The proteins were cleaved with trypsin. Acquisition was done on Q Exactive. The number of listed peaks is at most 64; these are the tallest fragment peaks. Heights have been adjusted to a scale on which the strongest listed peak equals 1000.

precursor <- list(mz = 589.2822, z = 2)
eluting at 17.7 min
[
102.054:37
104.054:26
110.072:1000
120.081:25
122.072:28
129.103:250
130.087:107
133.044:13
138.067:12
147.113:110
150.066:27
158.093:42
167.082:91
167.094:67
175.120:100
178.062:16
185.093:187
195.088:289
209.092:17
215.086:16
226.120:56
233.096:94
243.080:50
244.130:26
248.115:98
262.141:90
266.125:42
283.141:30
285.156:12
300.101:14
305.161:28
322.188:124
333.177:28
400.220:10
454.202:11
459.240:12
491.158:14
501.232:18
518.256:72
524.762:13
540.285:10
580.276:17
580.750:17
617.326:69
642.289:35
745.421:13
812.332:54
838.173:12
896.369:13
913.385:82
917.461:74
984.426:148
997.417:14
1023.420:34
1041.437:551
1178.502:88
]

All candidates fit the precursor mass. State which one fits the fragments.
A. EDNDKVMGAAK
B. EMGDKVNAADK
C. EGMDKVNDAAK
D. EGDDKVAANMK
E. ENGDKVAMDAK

Choose B, EMGDKVNAADK. Totals of matched b and y ions: 2 for A, 9 for B, 5 for C, 2 for D and 3 for E.

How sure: very strong
Assigned peaks:
102.054	a1
104.054	imm M
129.103	y1-H2O
130.087	y1-NH3
147.113	y1
233.096	a2
243.080	b2-H2O
244.130	y2-H2O
262.141	y2
300.101	b3-H2O
333.177	y3
459.240	y9^2
501.232	y5-NH3
518.256	y5
524.762	y10^2
580.276	p-H2O^2
617.326	y6
642.289	b6-H2O
745.421	y7
917.461	y9
Likely interfering peptide: HGATSC(cam)NEFR/2 at m/z 589.76, with y1 175.120, b2 195.088, b3 266.125, y2 322.188, b5 454.202, y6 812.332, y7 913.385, y8 984.426, y9 1041.437